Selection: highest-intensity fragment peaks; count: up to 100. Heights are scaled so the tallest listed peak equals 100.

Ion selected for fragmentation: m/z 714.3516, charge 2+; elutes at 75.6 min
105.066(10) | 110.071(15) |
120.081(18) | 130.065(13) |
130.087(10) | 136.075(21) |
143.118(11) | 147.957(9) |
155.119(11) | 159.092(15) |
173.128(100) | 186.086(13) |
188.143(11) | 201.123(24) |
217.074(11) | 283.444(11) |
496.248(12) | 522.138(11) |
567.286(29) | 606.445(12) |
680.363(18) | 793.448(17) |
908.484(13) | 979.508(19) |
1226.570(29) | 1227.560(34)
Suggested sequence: TVSC[Carbamidomethyl]ADILAYASR with an M+1 precursor (99%)
Monoisotopic mass: 1425.6922 Da
Matched intensity: 57%
Neutral mass: 1426.689 Da (M+1 peak)
Stretches of unproven order: T1-V2, S3-C4, Y10-R13
Interpreted peaks: 173.128 (a2) | 1226.570 (y11) | 567.286 (y5) | 201.123 (b2) | 136.075 (immonium Y) | 979.508 (y9) | 680.363 (y6) | 793.448 (y7) | 908.484 (y8) | 496.248 (y4)

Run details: Organisms in this study: Physcomitrium patens and Arabidopsis thaliana. Proteolytic enzyme: trypsin. The instrument used was Q Exactive.